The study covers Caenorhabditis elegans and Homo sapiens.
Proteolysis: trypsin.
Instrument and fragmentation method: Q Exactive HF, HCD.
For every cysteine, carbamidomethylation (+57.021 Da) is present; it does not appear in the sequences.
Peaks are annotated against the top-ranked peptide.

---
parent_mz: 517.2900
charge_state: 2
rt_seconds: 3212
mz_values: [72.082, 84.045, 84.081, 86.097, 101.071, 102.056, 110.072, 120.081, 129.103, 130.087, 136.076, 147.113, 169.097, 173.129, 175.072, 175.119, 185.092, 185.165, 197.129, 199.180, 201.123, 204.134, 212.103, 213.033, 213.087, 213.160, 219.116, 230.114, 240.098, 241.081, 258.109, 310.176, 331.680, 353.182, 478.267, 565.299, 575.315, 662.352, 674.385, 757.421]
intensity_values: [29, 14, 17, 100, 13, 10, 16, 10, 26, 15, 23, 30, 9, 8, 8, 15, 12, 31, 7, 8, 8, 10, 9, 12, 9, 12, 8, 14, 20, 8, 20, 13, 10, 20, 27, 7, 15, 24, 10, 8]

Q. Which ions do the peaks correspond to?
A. y1 147.113, y2 204.134, y7 575.315, y8 674.385, b2 213.160, y1-H2O 129.103, y1-NH3 130.087, y9-CH4SO 757.421, a2 185.165, immonium V 72.082, immonium K-NH3 84.081, immonium L/I 86.097

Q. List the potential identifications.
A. VIM(ox)VGTGGVGK (firm, 99%)

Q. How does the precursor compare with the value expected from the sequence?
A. Calculation gives m/z 517.2892, hence an error of +1.6 ppm.

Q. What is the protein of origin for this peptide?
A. small monomeric GTPase (ral-1, H2L0Q6, Caenorhabditis elegans), residues 61 to 71.

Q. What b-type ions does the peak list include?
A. b2.

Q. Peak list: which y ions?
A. y1, y2, y7 and y8.